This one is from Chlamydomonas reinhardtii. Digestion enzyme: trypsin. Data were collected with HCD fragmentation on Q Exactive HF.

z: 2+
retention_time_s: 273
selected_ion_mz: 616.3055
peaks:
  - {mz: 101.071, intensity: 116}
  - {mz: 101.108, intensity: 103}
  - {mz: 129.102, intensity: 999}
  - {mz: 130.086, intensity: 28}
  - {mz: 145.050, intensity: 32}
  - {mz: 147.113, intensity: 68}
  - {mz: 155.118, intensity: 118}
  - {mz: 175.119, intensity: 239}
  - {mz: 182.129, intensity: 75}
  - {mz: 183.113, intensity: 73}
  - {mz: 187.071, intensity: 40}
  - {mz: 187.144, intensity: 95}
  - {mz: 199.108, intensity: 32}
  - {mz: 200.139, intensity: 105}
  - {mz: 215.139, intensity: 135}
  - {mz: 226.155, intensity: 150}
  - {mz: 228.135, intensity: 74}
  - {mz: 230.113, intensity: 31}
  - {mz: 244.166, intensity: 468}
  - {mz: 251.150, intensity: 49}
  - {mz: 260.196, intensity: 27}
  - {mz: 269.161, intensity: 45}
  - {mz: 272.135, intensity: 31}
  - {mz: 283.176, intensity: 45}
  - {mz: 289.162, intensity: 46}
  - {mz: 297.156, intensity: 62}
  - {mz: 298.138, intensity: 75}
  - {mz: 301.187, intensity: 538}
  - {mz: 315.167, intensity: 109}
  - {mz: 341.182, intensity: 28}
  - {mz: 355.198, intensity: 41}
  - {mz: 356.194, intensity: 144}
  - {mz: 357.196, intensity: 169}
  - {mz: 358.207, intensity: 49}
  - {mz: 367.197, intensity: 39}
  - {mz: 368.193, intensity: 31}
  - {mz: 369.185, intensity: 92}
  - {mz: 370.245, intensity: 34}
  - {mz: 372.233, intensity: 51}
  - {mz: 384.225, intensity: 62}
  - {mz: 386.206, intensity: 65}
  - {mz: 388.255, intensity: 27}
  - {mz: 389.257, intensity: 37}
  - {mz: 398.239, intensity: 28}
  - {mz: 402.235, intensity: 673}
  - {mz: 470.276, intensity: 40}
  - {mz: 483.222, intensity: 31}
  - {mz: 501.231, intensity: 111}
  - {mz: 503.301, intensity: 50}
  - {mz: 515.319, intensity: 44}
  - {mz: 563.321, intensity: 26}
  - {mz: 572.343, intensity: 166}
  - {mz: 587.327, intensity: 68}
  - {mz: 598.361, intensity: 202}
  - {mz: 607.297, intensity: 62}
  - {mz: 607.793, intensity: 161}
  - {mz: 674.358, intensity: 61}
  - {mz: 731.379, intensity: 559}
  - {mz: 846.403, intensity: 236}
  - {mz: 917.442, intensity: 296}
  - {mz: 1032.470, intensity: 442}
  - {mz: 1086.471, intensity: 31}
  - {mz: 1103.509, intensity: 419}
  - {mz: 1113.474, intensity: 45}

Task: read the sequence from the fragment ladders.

The precursor, m/z 616.3055 with charge state 2+, has neutral mass 1230.596 Da.

y-ion series, C-terminus onward, starting at 19.018 (water plus a proton):
y1 175.119: +156.101 = R
y2 289.162: +114.043 = N
y(n) 587.327: +298.165 = residues left unassigned
y(n) 674.358: +87.031 = S
y(n) 731.379: +57.021 = G
y(n) 846.403: +115.024 = D
y(n) 917.442: +71.039 = A
y(n) 1032.470: +115.028 = D
y(n) 1103.509: +71.039 = A
MH+ exceeds the last y ion by 128.09, corresponding to K

Here is the b series, read from the N-terminus and starting from a proton (1.007):
b2 200.139: +199.132 = perhaps A + K (order unknown)
b3 315.167: +115.028 = D
b4 386.206: +71.039 = A
b5 501.231: +115.025 = D

What the steps support is KADADGS[298.165 Da]NR; they leave the rest open.

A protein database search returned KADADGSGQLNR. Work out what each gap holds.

Gap 298.165 -> GQL (298.164)
Calculated mass 1230.595 Da; observed 1230.596 Da.

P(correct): 99%
Fragment assignments: 175.119: y1, 289.162: y2, 587.327: y5, 674.358: y6, 731.379: y7, 846.403: y8, 917.442: y9, 1032.470: y10, 1103.509: y11, 200.139: b2, 315.167: b3, 386.206: b4, 501.231: b5, 272.135: y2-NH3, 182.129: b2-H2O, 183.113: b2-NH3, 297.156: b3-H2O, 298.138: b3-NH3, 368.193: b4-H2O, 483.222: b5-H2O, 101.108: a1, 358.207: a4, 607.297: prec-H2O^2, 607.793: prec-NH3^2, 187.071: internal-AD, 228.135: internal-LN, 356.194: internal-QLN, 101.071: Q immonium